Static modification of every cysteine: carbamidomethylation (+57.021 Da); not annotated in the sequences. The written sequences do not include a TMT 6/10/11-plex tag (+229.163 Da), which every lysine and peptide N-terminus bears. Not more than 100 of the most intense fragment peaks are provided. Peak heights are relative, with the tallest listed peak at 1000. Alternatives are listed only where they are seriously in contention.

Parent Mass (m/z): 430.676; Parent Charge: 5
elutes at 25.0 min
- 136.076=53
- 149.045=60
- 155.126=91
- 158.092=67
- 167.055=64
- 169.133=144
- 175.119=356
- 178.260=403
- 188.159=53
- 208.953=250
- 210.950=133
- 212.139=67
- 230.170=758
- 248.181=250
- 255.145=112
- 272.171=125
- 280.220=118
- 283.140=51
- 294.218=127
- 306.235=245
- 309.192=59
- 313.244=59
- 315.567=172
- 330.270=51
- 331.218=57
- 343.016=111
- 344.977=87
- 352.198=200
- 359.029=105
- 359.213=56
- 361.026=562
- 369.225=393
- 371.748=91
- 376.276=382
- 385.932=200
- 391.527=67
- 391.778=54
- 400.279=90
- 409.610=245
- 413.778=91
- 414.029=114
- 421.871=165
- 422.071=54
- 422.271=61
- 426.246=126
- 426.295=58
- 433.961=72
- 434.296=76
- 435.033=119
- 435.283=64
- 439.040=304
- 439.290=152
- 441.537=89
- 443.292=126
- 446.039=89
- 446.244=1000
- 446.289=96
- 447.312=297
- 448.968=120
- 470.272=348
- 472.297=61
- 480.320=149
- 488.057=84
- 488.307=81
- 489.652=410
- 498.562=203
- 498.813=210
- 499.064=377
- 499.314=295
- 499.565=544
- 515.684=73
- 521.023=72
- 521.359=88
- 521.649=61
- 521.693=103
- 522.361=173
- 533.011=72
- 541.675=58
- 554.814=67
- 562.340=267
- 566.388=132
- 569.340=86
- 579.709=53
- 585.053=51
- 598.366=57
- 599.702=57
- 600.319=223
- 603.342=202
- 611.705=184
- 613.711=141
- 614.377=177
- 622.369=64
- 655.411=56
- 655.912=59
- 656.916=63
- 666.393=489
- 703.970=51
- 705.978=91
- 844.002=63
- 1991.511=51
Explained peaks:
m/z 175.119: y1 +R
m/z 272.171: y2 +P
m/z 369.225: y3 +P
m/z 470.272: y4 +T
m/z 569.340: y5 +V
m/z 666.393: y6 +P
m/z 554.814: y10 2+
m/z 603.342: y11 2+ +P
m/z 521.649: y12 3+ +K
m/z 294.218: b1 2+ +K
m/z 315.567: b2 3+ +K
m/z 385.932: b4 3+ +PN
m/z 409.610: b5 3+ +A
m/z 443.292: b6 3+ +T
m/z 158.092: y1-NH3
m/z 255.145: y2-NH3
m/z 352.198: y3-NH3
m/z 283.140: int. PNA
m/z 426.246: int. ATRP
m/z 230.170: whole tag
Shortlist:
1) KKPNATRPVTPPR - confident
Modifications: only the fixed ones
Chemical formula: C88[13C]12H172N25[15N]3O23
Share of listed intensity explained: 27%
Backbone bonds with an ion: 12 of 12
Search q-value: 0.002
Observed mass: 2148.344 Da

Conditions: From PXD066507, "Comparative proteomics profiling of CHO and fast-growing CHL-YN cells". The origin of the sample is Cricetulus griseus. The sample: tmt channels: CHO-K1-IgG cells, CHL-YN-IgG cells, lung tissue (triplicates); fraction: 23. Enzymatic digestion was performed using trypsin. Spectra from Orbitrap Fusion Lumos, fragmentation method HCD.